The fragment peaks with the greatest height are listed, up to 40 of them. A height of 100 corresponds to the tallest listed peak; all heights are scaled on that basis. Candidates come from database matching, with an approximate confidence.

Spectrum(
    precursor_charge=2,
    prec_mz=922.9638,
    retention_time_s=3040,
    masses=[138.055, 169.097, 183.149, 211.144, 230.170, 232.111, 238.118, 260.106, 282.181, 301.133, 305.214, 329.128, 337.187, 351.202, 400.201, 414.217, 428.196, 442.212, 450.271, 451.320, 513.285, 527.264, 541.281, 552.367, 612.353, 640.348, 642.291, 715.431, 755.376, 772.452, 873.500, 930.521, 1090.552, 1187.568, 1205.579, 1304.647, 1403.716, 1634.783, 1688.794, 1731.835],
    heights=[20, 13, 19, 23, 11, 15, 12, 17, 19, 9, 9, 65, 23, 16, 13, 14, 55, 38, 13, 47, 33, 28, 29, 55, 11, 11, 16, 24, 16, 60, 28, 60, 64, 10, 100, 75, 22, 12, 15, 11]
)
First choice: LPAC[Carbamidomethyl]VVDC[Carbamidomethyl]GTGYTK[TMTpro] - confident
Formula: C73[13C]7H130N18[15N]2O25S2; Theoretical neutral mass: 1843.9133 Da; Intensity explained: 88%; Protein: Actin-related protein 3 (Actr3, Q4V7C7); Location: 5-18; Protein's organism: Rattus norvegicus; Measured neutral mass: 1843.913 Da; Order not fixed by the main ion series: none
Peak labels:
internal PA 169.097
a2+ 183.149
b2+ 211.144
internal C[Carbamidomethyl]V-CO 232.111
internal C[Carbamidomethyl]V 260.106
b3+ 282.181
tag ion 305.214
internal PAC[Carbamidomethyl] 329.128
a4+ 414.217
internal PAC[Carbamidomethyl]V 428.196
b4+ 442.212
y1+ 451.320
a5+ 513.285
internal PAC[Carbamidomethyl]VV 527.264
b5+ 541.281
y2+ 552.367
a6+ 612.353
b6+ 640.348
internal PAC[Carbamidomethyl]VVD 642.291
y3+ 715.431
b7+ 755.376
y4+ 772.452
y5+ 873.500
y6+ 930.521
y7+ 1090.552
y8-H2O+ 1187.568
y8+ 1205.579
y9+ 1304.647
y10+ 1403.716
y12+ 1634.783
y13+ 1731.835

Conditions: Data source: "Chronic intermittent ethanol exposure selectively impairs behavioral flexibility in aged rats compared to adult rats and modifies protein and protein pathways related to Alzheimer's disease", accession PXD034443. Taxonomy: Rattus norvegicus. Experimental condition: material: hippocampus; time: young adult (8 weeks old at start); tmt mix: ethanol gavage and water gavage rats; fraction: 20. Peptides were generated by digestion with trypsin. Analysis was carried out on Q Exactive HF.